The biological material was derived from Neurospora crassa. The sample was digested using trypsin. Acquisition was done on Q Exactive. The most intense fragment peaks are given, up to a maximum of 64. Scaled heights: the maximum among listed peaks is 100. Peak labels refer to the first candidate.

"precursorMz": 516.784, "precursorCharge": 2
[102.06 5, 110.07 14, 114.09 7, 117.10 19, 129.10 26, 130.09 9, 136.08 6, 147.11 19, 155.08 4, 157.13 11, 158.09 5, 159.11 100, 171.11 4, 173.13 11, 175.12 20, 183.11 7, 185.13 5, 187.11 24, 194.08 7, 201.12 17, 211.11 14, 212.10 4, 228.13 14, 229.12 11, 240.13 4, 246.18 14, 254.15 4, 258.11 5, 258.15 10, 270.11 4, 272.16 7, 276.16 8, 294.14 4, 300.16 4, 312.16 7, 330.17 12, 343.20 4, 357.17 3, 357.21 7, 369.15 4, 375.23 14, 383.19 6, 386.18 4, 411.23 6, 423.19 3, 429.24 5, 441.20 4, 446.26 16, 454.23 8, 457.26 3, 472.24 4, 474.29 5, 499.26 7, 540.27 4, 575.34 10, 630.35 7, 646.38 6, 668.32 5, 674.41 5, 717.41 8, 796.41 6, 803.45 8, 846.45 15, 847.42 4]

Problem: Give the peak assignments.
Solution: y1+ = 147.11, y2+ = 276.16, y3+ = 375.23, y4+ = 446.26, y6+ = 646.38, y7+ = 717.41, b2+ = 187.11, y1-H2O+ = 129.10, y1-NH3+ = 130.09, y2-H2O+ = 258.15, y3-H2O+ = 357.21, y4-NH3+ = 429.24, a2+ = 159.11, internal-ASI-H2O = 254.15, internal-ASI = 272.16, internal-VEA = 300.16, internal-ASIA = 343.20, imm. E = 102.06

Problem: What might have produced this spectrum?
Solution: SVEASIAVEK
Posterior probability: 99%